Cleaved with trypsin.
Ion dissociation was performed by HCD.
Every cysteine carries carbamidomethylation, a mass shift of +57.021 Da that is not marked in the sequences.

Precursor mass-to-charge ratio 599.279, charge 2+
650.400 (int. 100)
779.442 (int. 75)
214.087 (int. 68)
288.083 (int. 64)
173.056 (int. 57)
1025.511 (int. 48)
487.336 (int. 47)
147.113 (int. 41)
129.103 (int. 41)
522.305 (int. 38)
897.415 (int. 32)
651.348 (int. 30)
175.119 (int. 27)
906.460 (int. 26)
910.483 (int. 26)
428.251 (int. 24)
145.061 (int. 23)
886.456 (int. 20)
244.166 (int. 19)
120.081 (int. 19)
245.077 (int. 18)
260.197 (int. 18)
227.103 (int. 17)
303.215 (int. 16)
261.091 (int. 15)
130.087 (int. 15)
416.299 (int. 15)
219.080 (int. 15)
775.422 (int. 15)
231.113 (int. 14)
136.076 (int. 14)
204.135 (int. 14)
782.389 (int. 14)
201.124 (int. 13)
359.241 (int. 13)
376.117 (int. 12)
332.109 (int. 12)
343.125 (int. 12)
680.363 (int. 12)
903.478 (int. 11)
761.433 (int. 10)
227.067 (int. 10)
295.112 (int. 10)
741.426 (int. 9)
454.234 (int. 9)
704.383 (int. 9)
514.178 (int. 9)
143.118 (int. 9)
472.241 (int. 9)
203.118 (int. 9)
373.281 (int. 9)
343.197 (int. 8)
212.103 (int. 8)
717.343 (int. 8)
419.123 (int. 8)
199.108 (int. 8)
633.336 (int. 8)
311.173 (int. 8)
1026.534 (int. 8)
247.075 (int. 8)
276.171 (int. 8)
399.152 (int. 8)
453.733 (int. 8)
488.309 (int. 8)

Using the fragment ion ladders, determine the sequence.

A neutral mass of 1196.543 Da follows from the precursor at m/z 599.279 with charge 2+.

y ions, from the C-terminus, starting at water plus a proton (19.018):
y1 147.113: +128.095 = K
y2 303.215: +156.102 = R
y3 416.299: +113.084 = L/I
y4 487.336: +71.037 = A
y5 650.400: +163.064 = Y
y6 779.442: +129.042 = E
y7 910.483: +131.041 = M
y8 1025.511: +115.028 = D
From the final y ion to the full peptide (MH+): 172.04 = a gap that could be D + G

b ladder as read from the N-terminus, with a proton (1.007) as the base:
b 173.056: +172.049 = a gap that could be D + G
b 288.083: +115.027 = D
b 419.123: +131.040 = M

Result: [172.049]DMEYALRK, incomplete where a mass is shown. Each L may be isoleucine.

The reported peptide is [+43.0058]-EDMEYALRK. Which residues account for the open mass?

172.049 = [+43.0058]-E (calculated 172.048)
Calculated mass 1196.550 Da; observed 1196.543 Da.

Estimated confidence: 0.90
Explained peaks: y1 147.113, y2 303.215, y3 416.299, y4 487.336, y5 650.400, y6 779.442, y7 910.483, y8 1025.511, b1 173.056, b2 288.083, b3 419.123, y1-H2O 129.103, y1-NH3 130.087, y6-H2O 761.433, a1 145.061, DM-CO internal 219.080, DM internal 247.075, ME internal 261.091, DME internal 376.117, Imm-Y 136.076